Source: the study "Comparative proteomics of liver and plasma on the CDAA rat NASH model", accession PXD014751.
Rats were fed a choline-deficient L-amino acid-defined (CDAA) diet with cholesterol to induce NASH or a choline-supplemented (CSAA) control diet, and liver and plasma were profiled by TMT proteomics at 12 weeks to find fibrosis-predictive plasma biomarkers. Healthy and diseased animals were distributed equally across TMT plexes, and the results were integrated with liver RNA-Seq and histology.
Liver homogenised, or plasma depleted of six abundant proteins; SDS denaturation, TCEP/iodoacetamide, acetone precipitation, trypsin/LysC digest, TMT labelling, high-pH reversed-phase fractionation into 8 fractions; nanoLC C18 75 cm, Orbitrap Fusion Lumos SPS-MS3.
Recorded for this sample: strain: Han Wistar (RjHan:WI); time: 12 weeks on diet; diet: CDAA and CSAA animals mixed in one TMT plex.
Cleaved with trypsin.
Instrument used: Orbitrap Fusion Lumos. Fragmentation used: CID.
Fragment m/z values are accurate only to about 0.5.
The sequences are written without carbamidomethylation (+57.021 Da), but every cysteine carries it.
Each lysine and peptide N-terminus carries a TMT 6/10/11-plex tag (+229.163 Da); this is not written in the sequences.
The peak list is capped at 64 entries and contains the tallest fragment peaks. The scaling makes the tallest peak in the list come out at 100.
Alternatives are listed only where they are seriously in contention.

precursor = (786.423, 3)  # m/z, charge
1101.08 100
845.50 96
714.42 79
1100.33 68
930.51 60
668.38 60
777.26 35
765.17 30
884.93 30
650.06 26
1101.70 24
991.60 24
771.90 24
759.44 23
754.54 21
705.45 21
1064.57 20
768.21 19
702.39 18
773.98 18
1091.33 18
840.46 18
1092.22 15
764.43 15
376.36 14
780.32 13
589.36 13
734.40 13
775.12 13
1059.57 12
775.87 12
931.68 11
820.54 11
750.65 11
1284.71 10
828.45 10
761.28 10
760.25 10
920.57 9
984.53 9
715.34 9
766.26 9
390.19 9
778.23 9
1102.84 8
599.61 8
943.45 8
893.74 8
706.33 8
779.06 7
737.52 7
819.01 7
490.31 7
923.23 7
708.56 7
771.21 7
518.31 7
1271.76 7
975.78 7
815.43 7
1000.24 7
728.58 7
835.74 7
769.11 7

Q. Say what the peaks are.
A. 845.50: b11^2; 714.42: y8^2; 930.51: b6; 668.38: y3; 884.93: y11^2; 650.06: y7^2; 991.60: b13^2; 771.90: y9^2; 759.44: b9^2; 705.45: y8-H2O^2; 702.39: b4; 840.46: y5; 376.36: y1; 589.36: b3; 1059.57: b7; 931.68: b6+i; 750.65: b9-H2O^2; 828.45: y10^2; 920.57: y12^2; 984.53: y13^2; 390.19: b1; 599.61: y6^2; 490.31: a2; 518.31: b2; 975.78: y13-H2O^2; 815.43: b5

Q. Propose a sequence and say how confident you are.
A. {"CQAILDETKGDYEK": "99%"}

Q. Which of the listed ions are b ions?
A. b1, b2, b3, b4, b5, b6, b7, b9, b11 and b13.

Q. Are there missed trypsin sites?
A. Number missed: 1, directly after K9.

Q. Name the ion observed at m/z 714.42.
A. Peak at m/z 714.42, assigned y8^2: the last 8 residues (ETKGDYEK), charge 2+.

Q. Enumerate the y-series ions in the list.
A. y1, y3, y5, y6, y7, y8, y9, y10, y11, y12 and y13.